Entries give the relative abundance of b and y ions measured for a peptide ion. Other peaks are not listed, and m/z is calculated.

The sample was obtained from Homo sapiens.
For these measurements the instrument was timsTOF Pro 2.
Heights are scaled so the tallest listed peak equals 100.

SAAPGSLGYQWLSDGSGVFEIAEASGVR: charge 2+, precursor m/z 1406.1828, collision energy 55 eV
mass=1493.7230, height=74 (y15);
mass=1378.6962, height=63 (y14);
mass=1321.6747, height=66 (y13);
mass=1234.6426, height=45 (y12);
mass=1231.6106, height=100 (b12);
mass=1177.6212, height=56 (y11);
mass=1118.5265, height=64 (b11);
mass=1078.5527, height=43 (y10);
mass=932.4472, height=40 (b10);
mass=804.3887, height=73 (b9);
mass=802.4418, height=69 (y8);
mass=689.3577, height=89 (y7);
mass=641.3253, height=40 (b8);
mass=489.2780, height=78 (y5)

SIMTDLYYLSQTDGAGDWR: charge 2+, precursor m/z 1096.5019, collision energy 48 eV
mass=1644.7653, height=46 (y14);
mass=1531.6985, height=31 (b13);
mass=1531.6812, height=28 (y13);
mass=1416.6715, height=63 (b12);
mass=1368.6179, height=25 (y12);
mass=1315.6239, height=39 (b11);
mass=1205.5546, height=28 (y11);
mass=1187.5653, height=46 (b10);
mass=1100.5332, height=17 (b9);
mass=1092.4705, height=98 (y10);
mass=1005.4385, height=41 (y9);
mass=987.4492, height=25 (b8);
mass=877.3799, height=74 (y8);
mass=824.3859, height=50 (b7);
mass=776.3322, height=51 (y7);
mass=661.3225, height=76 (b6);
mass=661.3052, height=51 (y6);
mass=604.2838, height=42 (y5);
mass=548.2385, height=58 (b5);
mass=533.2466, height=73 (y4);
mass=476.2252, height=34 (y3);
mass=433.2115, height=89 (b4);
mass=361.1983, height=35 (y2);
mass=332.1638, height=100 (b3)

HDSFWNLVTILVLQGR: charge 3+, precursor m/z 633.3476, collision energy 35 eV
mass=1326.6841, height=11 (b11);
mass=1213.6000, height=27 (b10);
mass=1100.5160, height=31 (b9);
mass=999.4683, height=30 (b8);
mass=998.6357, height=32 (y9);
mass=900.3999, height=79 (b7);
mass=899.5673, height=100 (y8);
mass=862.4620, height=5 (b15 2+);
mass=798.5196, height=25 (y7);
mass=787.3158, height=65 (b6);
mass=713.3799, height=5 (b12 2+);
mass=685.4355, height=63 (y6);
mass=673.2729, height=29 (b5);
mass=663.8457, height=46 (b11 2+);
mass=572.3515, height=65 (y5);
mass=550.7616, height=66 (b9 2+);
mass=500.2378, height=48 (b8 2+);
mass=487.1936, height=42 (b4);
mass=473.2831, height=73 (y4);
mass=450.7036, height=79 (b7 2+);
mass=394.1616, height=82 (b6 2+);
mass=360.1990, height=34 (y3);
mass=337.1401, height=71 (b5 2+);
mass=232.1404, height=29 (y2)

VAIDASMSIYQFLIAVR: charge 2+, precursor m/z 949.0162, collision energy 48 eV
mass=1613.8356, height=69 (y14);
mass=1498.8086, height=46 (y13);
mass=1427.7715, height=70 (y12);
mass=1340.7395, height=52 (y11);
mass=1326.6399, height=52 (b12);
mass=1209.6990, height=28 (y10);
mass=1122.6670, height=90 (y9);
mass=1009.5829, height=83 (y8);
mass=888.4495, height=51 (b9);
mass=846.5196, height=56 (y7);
mass=775.3655, height=78 (b8);
mass=718.4610, height=64 (y6);
mass=688.3334, height=80 (b7);
mass=571.3926, height=72 (y5);
mass=557.2930, height=55 (b6);
mass=470.2609, height=100 (b5);
mass=458.3085, height=83 (y4);
mass=399.2238, height=71 (b4);
mass=345.2245, height=81 (y3);
mass=274.1874, height=53 (y2)

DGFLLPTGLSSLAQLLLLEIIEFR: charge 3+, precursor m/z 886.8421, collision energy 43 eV
mass=1145.6929, height=36 (y9);
mass=1113.6591, height=18 (y20 2+);
mass=1057.1169, height=56 (y19 2+);
mass=1032.6088, height=50 (y8);
mass=919.5247, height=49 (y7);
mass=806.4407, height=91 (y6);
mass=744.3926, height=36 (b7);
mass=677.3981, height=58 (y5);
mass=546.2922, height=58 (b5);
mass=433.2082, height=100 (b4);
mass=320.1241, height=17 (b3)

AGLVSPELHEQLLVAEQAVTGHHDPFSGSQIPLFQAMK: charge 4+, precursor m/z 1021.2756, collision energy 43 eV
mass=1550.8036, height=14 (y14);
mass=1219.6504, height=46 (y11);
mass=1134.5652, height=65 (y21 2+);
mass=1099.0466, height=65 (y20 2+);
mass=998.9885, height=22 (y18 2+);
mass=901.9484, height=52 (y16 2+);
mass=843.9567, height=82 (b16 2+);
mass=834.4542, height=78 (y7);
mass=833.4189, height=100 (y15 2+);
mass=767.4298, height=50 (b8);
mass=743.9169, height=72 (b14 2+);
mass=637.8406, height=96 (b12 2+);
mass=349.1904, height=57 (y3)

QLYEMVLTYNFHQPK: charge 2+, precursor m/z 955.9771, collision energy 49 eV
mass=1377.6984, height=57 (y11);
mass=1246.6578, height=54 (y10);
mass=1147.5895, height=81 (y9);
mass=1034.5054, height=73 (y8);
mass=933.4577, height=51 (y7);
mass=770.3944, height=60 (y6);
mass=764.3647, height=53 (b6);
mass=665.2963, height=65 (b5);
mass=656.3515, height=88 (y5);
mass=534.2559, height=86 (b4);
mass=405.2133, height=100 (b3)

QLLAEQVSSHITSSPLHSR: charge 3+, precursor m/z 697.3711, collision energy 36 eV
mass=997.5425, height=51 (y9);
mass=924.9818, height=58 (y17 2+);
mass=884.4584, height=90 (y8);
mass=869.4727, height=71 (b8);
mass=868.4398, height=100 (y16 2+);
mass=832.9212, height=71 (y15 2+);
mass=789.9097, height=6 (b15 2+);
mass=783.4108, height=56 (y7);
mass=768.3999, height=83 (y14 2+);
mass=741.3834, height=86 (b14 2+);
mass=704.3706, height=73 (y13 2+);
mass=697.8674, height=56 (b13 2+);
mass=696.3787, height=56 (y6);
mass=683.3723, height=30 (b6);
mass=654.8364, height=90 (y12 2+);
mass=609.3467, height=38 (y5);
mass=567.8044, height=53 (y10 2+);
mass=426.2711, height=45 (b4);
mass=242.1499, height=63 (b2)

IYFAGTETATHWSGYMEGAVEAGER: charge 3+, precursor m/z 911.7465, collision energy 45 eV
mass=1678.7278, height=6 (y15);
mass=1541.6689, height=44 (y14);
mass=1355.5896, height=39 (y13);
mass=1310.5741, height=53 (y24 2+);
mass=1268.5576, height=37 (y12);
mass=1229.0425, height=54 (y23 2+);
mass=1211.5361, height=41 (y11);
mass=1192.5634, height=23 (b11);
mass=1155.5082, height=69 (y22 2+);
mass=1151.5096, height=5 (b21 2+);
mass=1119.9896, height=100 (y21 2+);
mass=1091.4789, height=49 (y20 2+);
mass=1048.4728, height=42 (y10);
mass=1040.9551, height=37 (y19 2+);
mass=1037.4542, height=37 (b19 2+);
mass=976.4338, height=93 (y18 2+);
mass=973.4249, height=34 (b17 2+);
mass=925.9100, height=32 (y17 2+);
mass=917.4323, height=91 (y9);
mass=890.3914, height=55 (y16 2+);
mass=883.4196, height=25 (b8);
mass=843.3834, height=26 (b15 2+);
mass=839.8676, height=56 (y15 2+);
mass=788.3897, height=67 (y8);
mass=782.3719, height=26 (b7);
mass=771.3381, height=41 (y14 2+);
mass=731.3682, height=36 (y7);
mass=660.3311, height=55 (y6);
mass=653.3293, height=41 (b6);
mass=561.2627, height=31 (y5);
mass=524.7401, height=69 (y10 2+);
mass=495.2602, height=15 (b4);
mass=432.2201, height=5 (y4);
mass=424.2231, height=91 (b3);
mass=361.1830, height=35 (y3);
mass=277.1547, height=47 (b2)